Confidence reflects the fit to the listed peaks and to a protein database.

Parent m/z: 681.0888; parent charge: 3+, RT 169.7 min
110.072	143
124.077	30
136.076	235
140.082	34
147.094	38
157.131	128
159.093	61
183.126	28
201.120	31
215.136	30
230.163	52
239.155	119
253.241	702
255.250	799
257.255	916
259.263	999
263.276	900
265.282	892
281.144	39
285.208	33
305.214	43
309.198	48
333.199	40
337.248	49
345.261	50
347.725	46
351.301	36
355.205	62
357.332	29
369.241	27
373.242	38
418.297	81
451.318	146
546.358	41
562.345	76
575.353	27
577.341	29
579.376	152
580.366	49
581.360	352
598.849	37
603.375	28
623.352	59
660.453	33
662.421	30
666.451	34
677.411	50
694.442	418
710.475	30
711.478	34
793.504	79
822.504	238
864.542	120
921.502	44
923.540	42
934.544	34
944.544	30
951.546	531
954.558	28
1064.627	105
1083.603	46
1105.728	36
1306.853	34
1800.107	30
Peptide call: (+304.21)-LYLQELIAITQK(+304.21) [0.99]
Elemental formula: C83[13C]14H163N17[15N]4O25; Monoisotopic mass: 2040.2480 Da; Precursor error: -1.7 ppm; Cleavages seen: 10 of 11; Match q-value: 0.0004; Residues the ladder does not order: I9-T10
Identified fragments:
951.55  b5
694.44  b3
581.36  b2
822.50  b4
136.08  imm(Y)
579.38  y2
451.32  y1
864.54  y5
1064.63  b6
418.30  b1
793.50  y4
562.35  y2-NH3
305.21  whole tag
666.45  a3

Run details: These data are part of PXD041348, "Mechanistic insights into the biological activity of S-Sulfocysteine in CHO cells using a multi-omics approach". The biological material was derived from Cricetulus griseus. Sample conditions: run type: fraction series; strain: CHO-K1 GS; material: cells; extract: tryptic peptides, high pH reversed-phase fraction; fraction: fraction 4. Protein cleavage by trypsin. The mass spectrometer used for acquisition was timsTOF Pro.